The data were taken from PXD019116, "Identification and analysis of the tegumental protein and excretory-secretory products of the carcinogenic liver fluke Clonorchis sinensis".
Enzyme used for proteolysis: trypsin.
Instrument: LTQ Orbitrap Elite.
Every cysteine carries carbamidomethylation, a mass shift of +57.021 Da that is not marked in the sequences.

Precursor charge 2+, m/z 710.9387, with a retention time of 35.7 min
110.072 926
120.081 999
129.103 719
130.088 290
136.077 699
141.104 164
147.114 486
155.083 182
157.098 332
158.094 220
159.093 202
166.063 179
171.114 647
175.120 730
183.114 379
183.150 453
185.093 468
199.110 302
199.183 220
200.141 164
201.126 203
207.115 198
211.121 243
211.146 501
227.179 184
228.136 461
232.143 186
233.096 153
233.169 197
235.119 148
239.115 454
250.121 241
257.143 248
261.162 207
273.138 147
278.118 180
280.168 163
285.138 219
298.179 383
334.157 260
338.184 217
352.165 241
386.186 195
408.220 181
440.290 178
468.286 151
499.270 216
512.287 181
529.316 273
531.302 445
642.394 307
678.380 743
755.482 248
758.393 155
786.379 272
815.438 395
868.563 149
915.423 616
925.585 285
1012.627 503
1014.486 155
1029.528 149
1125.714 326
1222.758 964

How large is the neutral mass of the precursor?
Using (m/z − 1.00728) × 2, the mass is 1419.863 Da.

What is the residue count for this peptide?
14 residues in total.

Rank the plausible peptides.
TPPLSGLILPGVTR
Estimated probability: 0.99

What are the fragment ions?
175.120 = y1; 529.316 = y5; 642.394 = y6; 755.482 = y7; 868.563 = y8; 925.585 = y9; 1012.627 = y10; 1125.714 = y11; 1222.758 = y12; 199.110 = b2; 158.094 = y1-NH3; 512.287 = y5-NH3; 171.114 = a2; 280.168 = internal PLS-H2O; 298.179 = internal PLS; 468.286 = internal PLSGL

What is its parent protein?
Branched-chain-amino-acid aminotransferase (CSKR_103937, A0A8T1MR01, Clonorchis sinensis), residues 303 to 316 (shared; other genes: 1).